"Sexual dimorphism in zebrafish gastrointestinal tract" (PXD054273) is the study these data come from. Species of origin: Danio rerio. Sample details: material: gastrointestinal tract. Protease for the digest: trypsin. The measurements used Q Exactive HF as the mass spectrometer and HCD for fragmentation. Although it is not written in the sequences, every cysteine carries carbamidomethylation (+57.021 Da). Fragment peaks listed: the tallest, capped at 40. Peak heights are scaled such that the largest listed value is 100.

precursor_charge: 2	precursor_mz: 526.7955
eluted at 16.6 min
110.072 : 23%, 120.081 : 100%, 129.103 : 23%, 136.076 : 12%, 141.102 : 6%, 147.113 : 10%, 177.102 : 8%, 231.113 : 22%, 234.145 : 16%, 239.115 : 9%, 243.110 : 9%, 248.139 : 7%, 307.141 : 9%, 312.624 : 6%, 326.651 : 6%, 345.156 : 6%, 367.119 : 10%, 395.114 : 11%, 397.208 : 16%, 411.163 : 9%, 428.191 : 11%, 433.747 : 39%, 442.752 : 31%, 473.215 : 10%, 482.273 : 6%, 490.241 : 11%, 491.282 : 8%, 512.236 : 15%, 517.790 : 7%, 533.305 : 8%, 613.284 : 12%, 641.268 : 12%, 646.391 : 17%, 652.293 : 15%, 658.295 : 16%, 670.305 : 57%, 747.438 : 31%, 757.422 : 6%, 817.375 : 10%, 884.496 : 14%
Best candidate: APHTLSLASR
Conf.: 99%
Modified residues: none | Formula: C45H77N15O14 | Calculated mass: 1051.5774 Da | Mass error: -0.9 ppm | Intensity explained: 29% | From protein: Serpin B6 (serpinb1l3, Q7T309) | Observed mass: 1051.576 Da | Termini: one end was not made by the enzyme
Peak assignments: 110.072 immonium H; 141.102 a2; 433.747 y8-H2O^2; 442.752 y8^2; 482.273 y9-H2O^2; 491.282 y9^2; 517.790 p-H2O^2; 533.305 y5; 646.391 y6; 747.438 y7; 884.496 y8